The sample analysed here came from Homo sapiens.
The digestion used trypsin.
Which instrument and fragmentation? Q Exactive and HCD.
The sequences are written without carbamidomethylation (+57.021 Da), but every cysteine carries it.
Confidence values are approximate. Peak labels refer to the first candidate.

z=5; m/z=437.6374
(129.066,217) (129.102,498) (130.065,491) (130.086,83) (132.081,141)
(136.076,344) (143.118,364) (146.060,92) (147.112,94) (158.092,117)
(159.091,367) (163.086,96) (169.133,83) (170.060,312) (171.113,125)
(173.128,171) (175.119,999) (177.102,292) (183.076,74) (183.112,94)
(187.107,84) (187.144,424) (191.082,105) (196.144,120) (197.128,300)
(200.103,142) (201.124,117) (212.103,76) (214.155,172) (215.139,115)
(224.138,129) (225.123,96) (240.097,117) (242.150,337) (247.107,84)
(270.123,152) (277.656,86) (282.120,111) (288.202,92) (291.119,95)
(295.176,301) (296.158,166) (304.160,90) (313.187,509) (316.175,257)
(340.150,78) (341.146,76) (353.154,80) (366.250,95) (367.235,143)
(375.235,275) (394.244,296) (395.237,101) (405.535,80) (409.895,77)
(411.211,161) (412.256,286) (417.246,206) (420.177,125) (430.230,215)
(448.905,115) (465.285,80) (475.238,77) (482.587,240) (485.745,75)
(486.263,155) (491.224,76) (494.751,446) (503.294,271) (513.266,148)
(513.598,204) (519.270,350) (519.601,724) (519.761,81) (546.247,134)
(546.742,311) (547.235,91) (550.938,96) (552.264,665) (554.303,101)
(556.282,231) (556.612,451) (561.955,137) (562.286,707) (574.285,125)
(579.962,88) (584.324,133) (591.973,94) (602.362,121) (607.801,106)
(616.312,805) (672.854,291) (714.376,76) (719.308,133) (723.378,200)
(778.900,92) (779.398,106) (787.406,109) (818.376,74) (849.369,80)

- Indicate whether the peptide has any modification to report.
  Yes, list deamidation on N11.

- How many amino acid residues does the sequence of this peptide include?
  Length: 18 residues.

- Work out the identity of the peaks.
  175.119 → y1
475.238 → y3
316.175 → y4 2+
430.230 → y6 2+
494.751 → y7 2+
552.264 → y8 2+
616.312 → y9 2+
411.211 → y9 3+
672.854 → y10 2+
448.905 → y10 3+
723.378 → y11 2+
482.587 → y11 3+
787.406 → y12 2+
242.150 → b2
313.187 → b3
412.256 → b4
158.092 → y1-NH3
485.745 → y7-H2O 2+
607.801 → y9-NH3 2+
714.376 → y11-H2O 2+
778.900 → y12-NH3 2+
224.138 → b2-H2O
225.123 → b2-NH3
295.176 → b3-H2O
296.158 → b3-NH3
394.244 → b4-H2O
465.285 → b5-H2O
214.155 → a2
136.076 → Y immonium
779.398 → y12-NH3 2+ iso1

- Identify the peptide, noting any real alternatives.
  QLAVAQQTLKN(deam)ELDRYHR
Assignment confidence: 0.99

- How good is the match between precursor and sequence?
  The mass error is +2.7 ppm, as the calculated m/z is 437.6362.

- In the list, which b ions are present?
  b2, b3 and b4.

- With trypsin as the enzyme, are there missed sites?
  Yes, 2: after K10 and R15.